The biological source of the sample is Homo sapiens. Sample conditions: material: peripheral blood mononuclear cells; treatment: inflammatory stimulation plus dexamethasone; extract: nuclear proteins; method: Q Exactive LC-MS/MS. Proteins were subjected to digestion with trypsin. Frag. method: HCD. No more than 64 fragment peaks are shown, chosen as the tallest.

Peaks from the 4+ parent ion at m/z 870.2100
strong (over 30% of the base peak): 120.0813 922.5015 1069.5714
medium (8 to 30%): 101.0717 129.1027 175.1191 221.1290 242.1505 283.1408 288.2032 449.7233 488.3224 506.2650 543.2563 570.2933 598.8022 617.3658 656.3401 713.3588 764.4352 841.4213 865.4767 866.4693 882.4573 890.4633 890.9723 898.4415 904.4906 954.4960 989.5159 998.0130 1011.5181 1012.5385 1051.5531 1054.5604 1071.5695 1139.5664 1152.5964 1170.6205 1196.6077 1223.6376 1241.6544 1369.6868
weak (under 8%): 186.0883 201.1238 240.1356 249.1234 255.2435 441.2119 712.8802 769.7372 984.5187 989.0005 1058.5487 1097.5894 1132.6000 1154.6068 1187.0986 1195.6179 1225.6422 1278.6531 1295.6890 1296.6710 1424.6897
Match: QREELGQGLQGVEQKVQSLQATFGTFESILR selected as M+1 (good, 90%)
PTMs: none
Molecular formula: C151H246N44O50
Calculated mass: 3475.8059 Da
Matched intensity: 85%
Protein: Cytoskeleton-associated protein 4 (CKAP4, Q07065)
Protein positions: 147-177
Precursor neutral mass: 3476.811 Da (M+1 peak)
Marked peaks:
922.5015: y8
120.0813: imm. F
1069.5714: y9
865.4767: y7
617.3658: y5
1170.6205: y10
764.4352: y6
898.4415: b8
101.0717: a1
1011.5181: b9
488.3224: y4
175.1191: y1
841.4213: b7
1241.6544: y11
449.7233: b8^2
656.3401: b5
288.2032: y2
598.8022: b11^2
904.4906: y8-H2O
989.5159: b18-NH3^2
221.1290: int(TF-CO)
570.2933: b10^2
506.2650: b9^2
1139.5664: b10
954.4960: b17^2
713.3588: b6
1054.5604: b19^2
1196.6077: b11
242.1505: int(LQ)
890.9723: b16^2 iso1
1369.6868: y12
1223.6376: y11-H2O
543.2563: b4
998.0130: b18^2
1152.5964: y10-H2O
1051.5531: y9-H2O
890.4633: b16^2
201.1238: int(SL)
989.0005: b18-H2O^2
1295.6890: b12
186.0883: int(GQ)
441.2119: b8-NH3^2
1278.6531: b12-NH3
1132.6000: y20-NH3^2
1424.6897: b13
769.7372: b21^3
1195.6179: b22-H2O^2
249.1234: int(TF)